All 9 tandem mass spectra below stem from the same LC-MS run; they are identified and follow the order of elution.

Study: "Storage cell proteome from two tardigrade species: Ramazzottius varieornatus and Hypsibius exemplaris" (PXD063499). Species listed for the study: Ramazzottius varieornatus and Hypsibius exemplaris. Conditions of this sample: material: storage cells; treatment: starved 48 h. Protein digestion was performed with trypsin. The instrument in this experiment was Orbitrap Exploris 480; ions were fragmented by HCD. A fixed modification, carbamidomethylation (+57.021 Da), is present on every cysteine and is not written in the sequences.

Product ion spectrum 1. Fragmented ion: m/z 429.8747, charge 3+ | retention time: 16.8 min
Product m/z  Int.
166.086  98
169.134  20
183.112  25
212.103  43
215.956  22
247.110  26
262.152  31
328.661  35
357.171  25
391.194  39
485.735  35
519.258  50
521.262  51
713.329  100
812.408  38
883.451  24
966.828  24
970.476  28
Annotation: 262.152 (y2) | 391.194 (y3) | 519.258 (y4) | 328.661 (y5++) | 713.329 (y6) | 357.171 (y6++) | 812.408 (y7) | 883.451 (y8) | 970.476 (y9) | 485.735 (y9++) | 521.262 (y10++) | 247.110 (b2) | 183.112 (b2-CH4SO)
Best candidate: VM[Oxidation]ASAVGHQESR (high)

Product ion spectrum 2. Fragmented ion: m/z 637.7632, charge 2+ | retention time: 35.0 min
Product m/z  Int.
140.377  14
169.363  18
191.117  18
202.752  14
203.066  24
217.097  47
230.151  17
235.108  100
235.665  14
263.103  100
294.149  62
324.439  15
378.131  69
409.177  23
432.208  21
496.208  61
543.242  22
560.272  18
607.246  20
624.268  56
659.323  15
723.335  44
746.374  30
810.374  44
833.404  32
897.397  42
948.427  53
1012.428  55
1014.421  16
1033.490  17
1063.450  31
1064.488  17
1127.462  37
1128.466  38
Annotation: 294.149 (y2) | 409.177 (y3) | 496.208 (y4) | 624.268 (y5) | 723.335 (y6) | 810.374 (y7) | 897.397 (y8) | 1012.428 (y9) | 1127.462 (y10) | 263.103 (b2) | 378.131 (b3) | 230.151 (y2-CH4SO) | 432.208 (y4-CH4SO) | 560.272 (y5-CH4SO) | 607.246 (y5-NH3) | 746.374 (y7-CH4SO) | 833.404 (y8-CH4SO) | 948.427 (y9-CH4SO) | 235.108 (a2) | 203.066 (internal DS) | 1128.466 (y10 iso1)
Best candidate: FDDSSVQSDM[Oxidation]K (high)

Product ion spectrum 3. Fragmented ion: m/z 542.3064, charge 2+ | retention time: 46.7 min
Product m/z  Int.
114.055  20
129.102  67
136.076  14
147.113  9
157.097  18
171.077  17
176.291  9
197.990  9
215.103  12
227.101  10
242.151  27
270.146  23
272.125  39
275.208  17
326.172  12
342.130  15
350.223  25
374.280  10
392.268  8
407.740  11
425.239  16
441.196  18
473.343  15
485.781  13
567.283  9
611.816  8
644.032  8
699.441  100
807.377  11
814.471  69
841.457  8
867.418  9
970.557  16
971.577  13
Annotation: 147.113 (y1) | 275.208 (y2) | 374.280 (y3) | 473.343 (y4) | 699.441 (y6) | 350.223 (y6++) | 814.471 (y7) | 407.740 (y7++) | 970.557 (y9) | 485.781 (y9++) | 114.055 (b1) | 171.077 (b2) | 270.146 (b3) | 129.102 (y1-H2O) | 242.151 (a3) | 157.097 (internal GV) | 215.103 (internal VD) | 227.101 (internal PE) | 272.125 (internal GVD) | 326.172 (internal PEV) | 342.130 (internal DPE) | 425.239 (internal PEVV) | 441.196 (internal VDPE)
Best candidate: [Acetyl]-AGVDPEVVKK (high)

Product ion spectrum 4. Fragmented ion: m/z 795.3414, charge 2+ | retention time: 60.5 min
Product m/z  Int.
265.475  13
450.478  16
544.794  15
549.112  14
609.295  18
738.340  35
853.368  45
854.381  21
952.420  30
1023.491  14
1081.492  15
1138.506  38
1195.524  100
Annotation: 609.295 (y5) | 738.340 (y6) | 853.368 (y7) | 952.420 (y8) | 1081.492 (y9) | 1138.506 (y10) | 1195.524 (y11)
Best candidate: SGSYGGEVDEGFTER (high)

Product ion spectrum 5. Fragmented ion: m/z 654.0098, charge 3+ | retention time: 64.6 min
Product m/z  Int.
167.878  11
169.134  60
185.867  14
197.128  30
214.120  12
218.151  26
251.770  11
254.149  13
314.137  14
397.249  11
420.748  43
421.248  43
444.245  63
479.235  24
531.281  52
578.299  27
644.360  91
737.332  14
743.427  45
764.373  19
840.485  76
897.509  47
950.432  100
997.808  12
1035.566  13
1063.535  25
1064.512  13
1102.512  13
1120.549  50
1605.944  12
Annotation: 218.151 (y2) | 444.245 (y4) | 531.281 (y5) | 644.360 (y6) | 743.427 (y7) | 840.485 (y8) | 420.748 (y8++) | 897.509 (y9) | 214.120 (b2) | 479.235 (b5) | 578.299 (b6) | 764.373 (b8) | 950.432 (b10) | 1063.535 (b11) | 1120.549 (b12) | 1102.512 (b12-H2O) | 169.134 (internal PV-CO) | 197.128 (internal PV) | 254.149 (internal GPV) | 314.137 (internal SPE) | 397.249 (internal PVIS) | 421.248 (y8++ iso1)
Best candidate: VNAGHVADADLGPVISPEAK (high)

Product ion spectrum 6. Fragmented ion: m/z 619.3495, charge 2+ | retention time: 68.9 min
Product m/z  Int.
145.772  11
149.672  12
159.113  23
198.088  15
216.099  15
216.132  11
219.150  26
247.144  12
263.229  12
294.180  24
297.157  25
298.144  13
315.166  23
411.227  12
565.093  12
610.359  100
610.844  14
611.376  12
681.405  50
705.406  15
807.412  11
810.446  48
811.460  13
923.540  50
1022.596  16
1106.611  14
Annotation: 610.359 (y6) | 681.405 (y7) | 810.446 (y8) | 923.540 (y9) | 1022.596 (y10) | 216.099 (b2) | 315.166 (b3) | 198.088 (b2-H2O) | 297.157 (b3-H2O) | 298.144 (b3-NH3) | 411.227 (b4-NH3) | 610.844 (precursor-NH3++)
Best candidate: QSVLEAPLPGAR (fairly high)

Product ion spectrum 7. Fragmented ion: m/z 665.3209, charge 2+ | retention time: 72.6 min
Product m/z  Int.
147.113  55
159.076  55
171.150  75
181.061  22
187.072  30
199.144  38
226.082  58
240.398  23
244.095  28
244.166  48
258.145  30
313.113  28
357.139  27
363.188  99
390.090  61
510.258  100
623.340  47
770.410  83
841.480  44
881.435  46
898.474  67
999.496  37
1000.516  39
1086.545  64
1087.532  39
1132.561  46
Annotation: 147.113 (y1) | 363.188 (y3) | 510.258 (y4) | 623.340 (y5) | 770.410 (y6) | 898.474 (y7) | 1086.545 (y9) | 244.095 (b2) | 258.145 (y2-H2O) | 881.435 (y7-NH3) | 226.082 (b2-H2O) | 313.113 (b3-H2O)
Best candidate: ENSTQFIFSEK (high)

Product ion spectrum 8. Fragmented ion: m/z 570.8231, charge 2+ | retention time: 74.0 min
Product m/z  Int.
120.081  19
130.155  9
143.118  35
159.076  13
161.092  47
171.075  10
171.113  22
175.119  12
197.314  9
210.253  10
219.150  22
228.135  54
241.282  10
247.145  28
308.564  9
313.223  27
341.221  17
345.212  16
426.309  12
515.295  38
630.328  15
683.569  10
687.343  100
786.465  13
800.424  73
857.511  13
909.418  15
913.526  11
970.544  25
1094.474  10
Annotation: 175.119 (y1) | 515.295 (y5) | 630.328 (y6) | 687.343 (y7) | 800.424 (y8) | 913.526 (y9) | 970.544 (y10) | 171.113 (b2) | 228.135 (b3) | 341.221 (b4) | 143.118 (a2) | 313.223 (a4)
Best candidate: GLGLIGDGVSPR (high)

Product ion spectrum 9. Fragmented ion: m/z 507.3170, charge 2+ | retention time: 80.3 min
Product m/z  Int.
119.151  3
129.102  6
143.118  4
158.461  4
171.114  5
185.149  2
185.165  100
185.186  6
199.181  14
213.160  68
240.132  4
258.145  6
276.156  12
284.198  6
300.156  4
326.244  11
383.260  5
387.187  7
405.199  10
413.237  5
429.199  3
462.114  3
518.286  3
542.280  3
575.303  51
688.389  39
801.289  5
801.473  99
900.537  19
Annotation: 276.156 (y2) | 405.199 (y3) | 518.286 (y4) | 575.303 (y5) | 688.389 (y6) | 801.473 (y7) | 900.537 (y8) | 213.160 (b2) | 326.244 (b3) | 129.102 (y1-H2O) | 258.145 (y2-H2O) | 387.187 (y3-H2O) | 185.165 (a2) | 143.118 (internal IG-CO) | 171.114 (internal IG) | 284.198 (internal LIG) | 300.156 (internal GLE) | 413.237 (internal IGLE) | 429.199 (internal GLEE)
Best candidate: IVLIGLEEK (high)